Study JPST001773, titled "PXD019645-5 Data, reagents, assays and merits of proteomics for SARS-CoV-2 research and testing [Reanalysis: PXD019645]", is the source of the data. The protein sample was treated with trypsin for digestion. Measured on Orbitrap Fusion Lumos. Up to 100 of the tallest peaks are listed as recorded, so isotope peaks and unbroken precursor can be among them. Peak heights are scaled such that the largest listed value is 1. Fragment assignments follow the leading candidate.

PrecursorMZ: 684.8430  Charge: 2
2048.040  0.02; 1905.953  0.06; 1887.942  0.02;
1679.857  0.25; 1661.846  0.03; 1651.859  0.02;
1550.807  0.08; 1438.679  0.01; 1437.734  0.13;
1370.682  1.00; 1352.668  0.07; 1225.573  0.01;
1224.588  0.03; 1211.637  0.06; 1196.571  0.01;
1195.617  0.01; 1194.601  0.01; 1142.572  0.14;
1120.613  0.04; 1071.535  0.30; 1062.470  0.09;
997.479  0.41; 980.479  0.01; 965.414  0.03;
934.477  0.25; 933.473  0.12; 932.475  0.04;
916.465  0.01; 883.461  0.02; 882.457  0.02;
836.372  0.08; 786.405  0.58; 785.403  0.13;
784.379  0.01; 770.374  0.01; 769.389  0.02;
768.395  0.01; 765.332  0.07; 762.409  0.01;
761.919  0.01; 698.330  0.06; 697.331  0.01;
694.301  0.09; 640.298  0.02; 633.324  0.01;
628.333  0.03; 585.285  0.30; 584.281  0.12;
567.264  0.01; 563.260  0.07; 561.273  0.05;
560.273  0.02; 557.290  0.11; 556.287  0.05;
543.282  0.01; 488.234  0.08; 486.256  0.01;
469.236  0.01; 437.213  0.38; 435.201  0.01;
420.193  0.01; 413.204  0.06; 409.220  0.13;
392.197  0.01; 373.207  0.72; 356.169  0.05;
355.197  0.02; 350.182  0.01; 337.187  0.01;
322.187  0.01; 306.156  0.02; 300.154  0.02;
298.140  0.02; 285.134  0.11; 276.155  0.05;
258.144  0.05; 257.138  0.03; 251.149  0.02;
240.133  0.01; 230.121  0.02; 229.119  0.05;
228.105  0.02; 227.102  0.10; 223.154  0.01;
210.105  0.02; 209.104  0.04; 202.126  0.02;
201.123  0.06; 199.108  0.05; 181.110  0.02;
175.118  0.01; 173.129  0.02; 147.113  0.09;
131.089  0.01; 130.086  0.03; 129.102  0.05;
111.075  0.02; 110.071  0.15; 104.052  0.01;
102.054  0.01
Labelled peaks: 147.113 -> y1 | 276.155 -> y2 | 373.207 -> y3 | 488.234 -> y4 | 785.403 -> y7 | 932.475 -> y8 | 229.119 -> b2 | 300.154 -> b3 | 437.213 -> b4 | 584.281 -> b5 | 129.102 -> y1-18 | 130.086 -> y1-17 | 258.144 -> y2-18 | 355.197 -> y3-18 | 201.123 -> a2 | 409.220 -> a4 | 556.287 -> a5 | 322.187 -> int. LAH | 356.169 -> int. AHF | 413.204 -> int. PTVD | 102.054 -> imm. E | 110.071 -> imm. H | 111.075 -> imm. H iso1 | 131.089 -> y1-17 iso1
Candidate peptides:
  DLAHFPTVDPEK: almost certain
Elemental formula: C62H93N15O20
Monoisotopic mass: 1367.6721 Da
Matched intensity: 30%
Backbone bonds with an ion: 8 of 11
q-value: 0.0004
Observed mass: 1367.671 Da
Residues the ladder does not order: D1-L2, P6-V8